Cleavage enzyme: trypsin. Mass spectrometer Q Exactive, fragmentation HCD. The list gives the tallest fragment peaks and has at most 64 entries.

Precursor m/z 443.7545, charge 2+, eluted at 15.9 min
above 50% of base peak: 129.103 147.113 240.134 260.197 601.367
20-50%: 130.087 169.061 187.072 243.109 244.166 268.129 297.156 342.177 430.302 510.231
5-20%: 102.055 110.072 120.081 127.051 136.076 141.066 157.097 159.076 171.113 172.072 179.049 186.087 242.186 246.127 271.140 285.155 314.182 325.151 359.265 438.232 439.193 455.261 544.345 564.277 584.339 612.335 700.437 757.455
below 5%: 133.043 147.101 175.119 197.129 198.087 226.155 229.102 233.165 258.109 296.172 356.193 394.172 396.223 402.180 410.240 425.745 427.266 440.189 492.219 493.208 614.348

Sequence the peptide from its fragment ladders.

Since the precursor at m/z 443.7545 has charge 2+, its neutral mass is 885.494 Da.

y ions read from the C-terminal end; the starting point is water plus a proton (19.018):
y1 147.113: +128.095 = K
y2 260.197: +113.084 = L/I
y3 359.265: +99.068 = V
y4 430.302: +71.037 = A
y5 544.345: +114.043 = N
y6 601.367: +57.022 = G
y7 700.437: +99.070 = V
y8 757.455: +57.018 = G
Gap between the last y ion and the whole peptide (MH+): 129.05 = E

Peptide matched to the spectrum: EGVGNAVLK, computed mass 885.492 Da. These steps cannot tell L from I.

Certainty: 99%
Fragment assignments: [(147.113, "y(1)"), (260.197, "y(2)"), (359.265, "y(3)"), (430.302, "y(4)"), (544.345, "y(5)"), (601.367, "y(6)"), (700.437, "y(7)"), (757.455, "y(8)"), (187.072, "b(2)"), (129.103, "y(1)-H2O"), (130.087, "y(1)-NH3"), (242.186, "y(2)-H2O"), (584.339, "y(6)-NH3"), (169.061, "b(2)-H2O"), (268.129, "b(3)-H2O"), (325.151, "b(4)-H2O"), (439.193, "b(5)-H2O"), (510.231, "b(6)-H2O"), (102.055, "a(1)"), (159.076, "a(2)"), (157.097, "GV internal"), (171.113, "AV internal"), (172.072, "GN internal"), (186.087, "NA internal"), (243.109, "GNA internal"), (271.140, "VGN internal"), (285.155, "NAV internal"), (342.177, "VGNA internal")]